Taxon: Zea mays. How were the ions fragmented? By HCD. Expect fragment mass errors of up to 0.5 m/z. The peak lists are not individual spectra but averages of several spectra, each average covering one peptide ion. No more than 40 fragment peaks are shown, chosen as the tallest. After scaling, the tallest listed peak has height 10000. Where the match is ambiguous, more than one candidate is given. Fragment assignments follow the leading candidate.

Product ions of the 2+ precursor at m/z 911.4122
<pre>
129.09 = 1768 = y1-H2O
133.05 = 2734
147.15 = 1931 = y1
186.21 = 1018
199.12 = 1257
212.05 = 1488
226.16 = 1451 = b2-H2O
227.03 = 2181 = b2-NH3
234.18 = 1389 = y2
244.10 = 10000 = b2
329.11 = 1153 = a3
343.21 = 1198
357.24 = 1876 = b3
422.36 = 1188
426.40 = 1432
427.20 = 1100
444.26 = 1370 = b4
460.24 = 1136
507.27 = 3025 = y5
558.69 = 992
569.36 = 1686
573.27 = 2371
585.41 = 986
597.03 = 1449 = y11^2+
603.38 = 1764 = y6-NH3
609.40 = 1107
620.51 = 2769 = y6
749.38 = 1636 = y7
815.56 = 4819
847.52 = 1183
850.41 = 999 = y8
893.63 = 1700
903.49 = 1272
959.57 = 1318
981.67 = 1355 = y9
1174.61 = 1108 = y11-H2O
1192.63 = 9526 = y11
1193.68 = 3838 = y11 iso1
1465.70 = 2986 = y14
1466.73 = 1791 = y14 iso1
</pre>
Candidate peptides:
- DQISGEPNMTEISADSK (prob. 99%)
Modified residues: none
Molecular formula: C73H120N20O32S
Calculated mass: 1820.8098 Da
Intensity explained: 65%
Bonds covered: 11 of 16